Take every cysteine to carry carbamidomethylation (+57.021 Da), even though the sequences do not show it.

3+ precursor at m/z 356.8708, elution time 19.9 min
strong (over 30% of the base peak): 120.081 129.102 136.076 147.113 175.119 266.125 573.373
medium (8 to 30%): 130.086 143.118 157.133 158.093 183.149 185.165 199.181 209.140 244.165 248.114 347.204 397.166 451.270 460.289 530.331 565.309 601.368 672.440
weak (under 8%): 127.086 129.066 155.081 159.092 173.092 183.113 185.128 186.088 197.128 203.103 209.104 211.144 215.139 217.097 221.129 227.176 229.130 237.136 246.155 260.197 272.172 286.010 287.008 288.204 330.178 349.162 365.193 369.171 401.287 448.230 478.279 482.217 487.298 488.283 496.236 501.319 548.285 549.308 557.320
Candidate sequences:
  MGAHVLLTAR, 0.99
Modifications: none; Error: -0.4 ppm; Matched intensity: 31%; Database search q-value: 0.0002; Organism: Gallus gallus; Order not shown by the fragments: M1-H4
Assigned peaks:
mz,ion
175.119,y1
246.155,y2
347.204,y3
460.289,y4
573.373,y5
672.440,y6
397.166,b4
496.236,b5
158.093,y1-NH3
229.130,y2-NH3
330.178,y3-NH3
369.171,a4
266.125,internal GAH
365.193,internal GAHV

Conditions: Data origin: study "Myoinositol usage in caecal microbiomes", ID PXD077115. Derived from Gallus gallus. Sample details: material: enrichment culture cell pellet from caecal digesta; treatment: 13C-labelled myo-inositol, 1 mM; dose: 1 mM; time: 8 hour incubation; medium: anaerobic minimal medium, 39 °C. The peptides result from digestion with trypsin. Instrument: Q Exactive HF (fragmentation by HCD).